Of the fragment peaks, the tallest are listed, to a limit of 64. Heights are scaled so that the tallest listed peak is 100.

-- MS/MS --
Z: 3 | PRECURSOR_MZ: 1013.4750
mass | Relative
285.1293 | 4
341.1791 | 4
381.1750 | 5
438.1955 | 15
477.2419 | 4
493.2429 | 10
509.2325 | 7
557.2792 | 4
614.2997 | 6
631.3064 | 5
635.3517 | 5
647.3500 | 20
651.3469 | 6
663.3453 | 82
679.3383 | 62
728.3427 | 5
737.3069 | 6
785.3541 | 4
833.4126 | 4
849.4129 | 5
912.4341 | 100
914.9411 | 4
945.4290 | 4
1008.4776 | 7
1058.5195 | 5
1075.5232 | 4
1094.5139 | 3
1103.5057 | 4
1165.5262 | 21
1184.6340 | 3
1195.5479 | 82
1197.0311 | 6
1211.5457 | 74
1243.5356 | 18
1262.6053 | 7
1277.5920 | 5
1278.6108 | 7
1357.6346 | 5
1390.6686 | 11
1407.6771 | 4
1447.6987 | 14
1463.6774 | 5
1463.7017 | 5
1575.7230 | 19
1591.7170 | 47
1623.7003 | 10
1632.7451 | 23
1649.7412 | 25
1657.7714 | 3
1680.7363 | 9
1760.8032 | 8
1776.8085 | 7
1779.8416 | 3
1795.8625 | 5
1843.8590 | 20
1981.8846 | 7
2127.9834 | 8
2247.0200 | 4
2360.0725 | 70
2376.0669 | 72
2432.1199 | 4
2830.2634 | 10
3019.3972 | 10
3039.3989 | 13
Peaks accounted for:
* 557.2792 = y5
* 614.2997 = y6 +G
* 912.4341 = y10
* 1195.5479 = y13 +PGE
* 1591.7170 = y17
* 1776.8085 = y19 +QG
* 1103.5057 = y23++
* 2376.0669 = y25 +P(ox)G
* 341.1791 = b4
* 663.3453 = b8
* 833.4126 = b10 +P(ox)G
* 1058.5195 = b12 +PQ
* 1262.6053 = b14 +GF
* 1390.6686 = b15 +Q
* 1447.6987 = b16 +G
* 1657.7714 = b18 +PP(ox)
* 1843.8590 = b20 +GE
* 1094.5139 = y23-H2O++
* 635.3517 = a8
* 381.1750 = int(PGEP)
* 438.1955 = int(PGEPG)
* 493.2429 = int(P(ox)GPPGA)
Proposed sequence: GLP(ox)GPPGAP(ox)GPQGFQGPP(ox)GEPGEPGGSGPMGPR
How sure: 0.30
Runners-up: GLPGPP(ox)GAP(ox)GPQGFQGPP(ox)GEPGEPGGSGPMGPR, probability 0.05

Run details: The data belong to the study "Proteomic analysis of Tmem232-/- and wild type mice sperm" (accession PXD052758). The sample was obtained from Mus musculus. Sample details: material: sperm from caudal epididymis; time: 8 weeks old; multiplexed genotypes: Tmem232 knockout and wild type. The protease here was trypsin. For these measurements the instrument was timsTOF Pro. The software merged each recognised isotope cluster into one peak at charge 1.